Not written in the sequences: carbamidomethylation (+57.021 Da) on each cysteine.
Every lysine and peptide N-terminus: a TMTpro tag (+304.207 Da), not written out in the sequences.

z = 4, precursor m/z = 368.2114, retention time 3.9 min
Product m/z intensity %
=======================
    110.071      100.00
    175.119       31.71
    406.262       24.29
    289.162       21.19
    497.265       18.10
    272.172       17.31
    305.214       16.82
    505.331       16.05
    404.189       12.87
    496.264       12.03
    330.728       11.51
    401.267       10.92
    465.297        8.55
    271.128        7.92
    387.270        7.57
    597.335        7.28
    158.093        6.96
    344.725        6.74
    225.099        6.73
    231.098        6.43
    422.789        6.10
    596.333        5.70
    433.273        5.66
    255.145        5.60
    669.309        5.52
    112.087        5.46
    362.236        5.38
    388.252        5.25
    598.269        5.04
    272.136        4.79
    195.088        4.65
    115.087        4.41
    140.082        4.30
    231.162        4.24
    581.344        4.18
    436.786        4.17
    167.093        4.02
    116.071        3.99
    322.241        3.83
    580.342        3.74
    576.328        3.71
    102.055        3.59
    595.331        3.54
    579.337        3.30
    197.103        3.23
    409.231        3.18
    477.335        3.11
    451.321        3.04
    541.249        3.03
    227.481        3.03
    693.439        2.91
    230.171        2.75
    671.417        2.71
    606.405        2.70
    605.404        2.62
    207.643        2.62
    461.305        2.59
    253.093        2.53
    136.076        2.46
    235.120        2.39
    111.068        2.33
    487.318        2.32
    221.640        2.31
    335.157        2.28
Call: RAGVLAGHDNR (firm)
Chemical formula: C55[13C]7H105N21[15N]2O18; Mass error: -1.3 ppm; Share of listed intensity explained: 54%; Cleavages seen: 8 of 10; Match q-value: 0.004; Peptide ends: one end was not made by the enzyme; Order taken from the database: A2-V4
Marked peaks:
110.07 → imm H
112.09 → imm R-NH3
158.09 → y1-NH3+
167.09 → int GH-CO
175.12 → y1+
195.09 → int GH
225.10 → int HD-CO
231.16 → b1++
253.09 → int HD
271.13 → y4++
272.14 → y2-NH3+
289.16 → y2+
305.21 → tag ion
335.16 → y6++
344.73 → b4++
401.27 → b5++
404.19 → y3+
436.79 → b6++
465.30 → b7++
541.25 → y4+
598.27 → y5+
669.31 → y6+
671.42 → b4-NH3+

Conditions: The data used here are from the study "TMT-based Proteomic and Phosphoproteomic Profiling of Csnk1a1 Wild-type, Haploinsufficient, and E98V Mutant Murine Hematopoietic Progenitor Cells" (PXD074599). Sample from Mus musculus. Experimental condition: material: hematopoietic progenitor cells; extract: total proteome; mixed genotypes: Csnk1a1 wild type, heterozygous floxed, haploinsufficient, E98V mutant; fraction: 28. Cleaved with trypsin. The spectra come from Orbitrap Exploris 480, and fragmentation was by HCD.